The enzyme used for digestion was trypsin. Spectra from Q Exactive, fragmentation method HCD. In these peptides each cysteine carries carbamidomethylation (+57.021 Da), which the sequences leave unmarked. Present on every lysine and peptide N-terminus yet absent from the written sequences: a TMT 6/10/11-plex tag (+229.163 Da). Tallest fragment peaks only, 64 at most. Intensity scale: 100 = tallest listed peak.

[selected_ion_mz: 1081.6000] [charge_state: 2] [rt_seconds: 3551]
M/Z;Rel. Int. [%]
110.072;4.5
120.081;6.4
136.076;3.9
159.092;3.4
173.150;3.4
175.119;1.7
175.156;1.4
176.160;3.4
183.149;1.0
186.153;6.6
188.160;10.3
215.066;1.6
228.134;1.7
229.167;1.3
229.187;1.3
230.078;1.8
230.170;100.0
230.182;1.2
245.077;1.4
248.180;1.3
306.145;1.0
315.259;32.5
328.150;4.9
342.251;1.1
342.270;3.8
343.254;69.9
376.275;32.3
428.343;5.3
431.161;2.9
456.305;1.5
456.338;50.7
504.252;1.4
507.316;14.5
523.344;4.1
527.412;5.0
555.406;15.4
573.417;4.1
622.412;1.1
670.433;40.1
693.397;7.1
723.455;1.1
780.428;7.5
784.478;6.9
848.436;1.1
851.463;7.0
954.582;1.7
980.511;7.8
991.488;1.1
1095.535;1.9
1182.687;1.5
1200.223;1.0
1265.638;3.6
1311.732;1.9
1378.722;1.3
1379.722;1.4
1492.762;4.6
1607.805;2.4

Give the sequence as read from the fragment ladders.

With a charge of 2+, the precursor at m/z 1081.6000 amounts to 2161.185 Da as a neutral molecule.

Take water plus a proton (19.018) as the start and read the y series from the C-terminus:
y1 376.275: +357.257 = K(+229.16)
y2 507.316: +131.041 = M
y3 693.397: +186.081 = W
y4 780.428: +87.031 = S
y5 851.463: +71.035 = A
y6 980.511: +129.048 = E
y7 1095.535: +115.024 = D
y9 1265.638: +170.103 = perhaps A + V, or G + L/I (order unknown)
y10 1378.722: +113.084 = L/I
y11 1492.762: +114.040 = N
y12 1607.805: +115.043 = possibly D
Step from the final y ion to the whole peptide (MH+): 554.39 = an open gap

Starting from a proton (1.007), the b series reads from the N-terminus:
b1 343.254: +342.247 = L/I with the terminal +229.16
b2 456.338: +113.084 = L/I
b3 555.406: +99.068 = V
b4 670.433: +115.027 = possibly D
b5 784.478: +114.045 = N
b7 954.582: +170.104 = perhaps A + V, or G + L/I (order unknown)
b9 1182.687: +228.105 = perhaps D + L/I, or E + V, or M + P, or N + N (order unknown)
b10 1311.732: +129.045 = E

The complement of y 1265.638 lies 57.02 from b 954.582: G
The complement of y 1095.535 lies 113.08 from b 954.582: L/I

From these steps alone: LLV[gap 115.027]NLGLDEASWMK. I and L are not distinguished.

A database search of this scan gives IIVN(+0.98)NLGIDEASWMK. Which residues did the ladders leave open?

Gap 115.027 -> N(+0.98) (115.027)
The peptide's calculated mass is 2161.186 Da.

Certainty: 99%
Marked peaks:
  159.092 imm W
  228.134 internal-NL
  230.078 internal-N(+0.98)N
  230.170 tag ion
  245.077 internal-DE
  315.259 a1
  343.254 b1
  376.275 y1
  428.343 a2
  456.338 b2
  507.316 y2
  527.412 a3
  555.406 b3
  670.433 b4
  693.397 y3
  780.428 y4
  784.478 b5
  851.463 y5
  954.582 b7
  980.511 y6
  1095.535 y7
  1182.687 b9
  1265.638 y9
  1311.732 b10
  1378.722 y10
  1379.722 y10 iso1
  1492.762 y11
  1607.805 y12